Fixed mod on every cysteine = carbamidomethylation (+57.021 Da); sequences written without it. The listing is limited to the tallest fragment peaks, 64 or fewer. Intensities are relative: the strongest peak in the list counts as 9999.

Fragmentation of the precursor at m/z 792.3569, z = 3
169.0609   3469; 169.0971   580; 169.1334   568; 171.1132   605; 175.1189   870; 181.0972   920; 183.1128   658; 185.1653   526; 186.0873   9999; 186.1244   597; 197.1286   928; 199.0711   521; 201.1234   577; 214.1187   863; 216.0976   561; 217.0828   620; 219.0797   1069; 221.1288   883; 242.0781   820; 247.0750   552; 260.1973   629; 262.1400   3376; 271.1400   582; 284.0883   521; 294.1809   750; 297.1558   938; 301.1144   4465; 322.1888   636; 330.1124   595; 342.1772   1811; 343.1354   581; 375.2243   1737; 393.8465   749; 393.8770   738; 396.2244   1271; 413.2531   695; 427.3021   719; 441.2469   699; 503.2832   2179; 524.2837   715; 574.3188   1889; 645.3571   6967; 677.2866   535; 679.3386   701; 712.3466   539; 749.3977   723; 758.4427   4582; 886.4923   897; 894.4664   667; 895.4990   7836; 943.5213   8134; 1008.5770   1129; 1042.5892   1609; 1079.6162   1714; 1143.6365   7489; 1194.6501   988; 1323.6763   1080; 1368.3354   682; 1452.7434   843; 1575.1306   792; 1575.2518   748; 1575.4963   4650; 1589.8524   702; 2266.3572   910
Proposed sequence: NADMSEEM[Oxidation]QEDAIHIAAGAIDK [medium, 70%] or NADM[Oxidation]SEEMQEDAIHIAAGAIDK [very low, 25%]
The site of the modification is ambiguous.
Protein match: Dynein light chain (DLC, Q94758) | Location: 10-31 | Protein's organism: Schistosoma mansoni | Observed mass: 2374.049 Da
Assigned peaks, assuming the first:
  262.1400 y2
  375.2243 y3
  503.2832 y5
  574.3188 y6
  645.3571 y7
  758.4427 y8
  895.4990 y9
  1008.5770 y10
  1079.6162 y11
  1194.6501 y12
  186.0873 b2
  301.1144 b3
  169.0609 b2-NH3
  284.0883 b3-NH3
  199.0711 int SE-H2O
  217.0828 int SE
  219.0797 int MS
  247.0750 int DM
  271.1400 int AAGA
  322.1888 int AIH
Further peaks fit a co-eluting peptide: AGVNVTVGGLQGDGVLK [z=2] - y2 260.1973, b4 342.1772, b5 441.2469, y10 943.5213, y11 1042.5892, y12 1143.6365

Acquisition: Source species: Schistosoma mansoni. Experimental condition: material: esophageal fragment; time: adult, 45 days after mouse infection. Digestion: trypsin.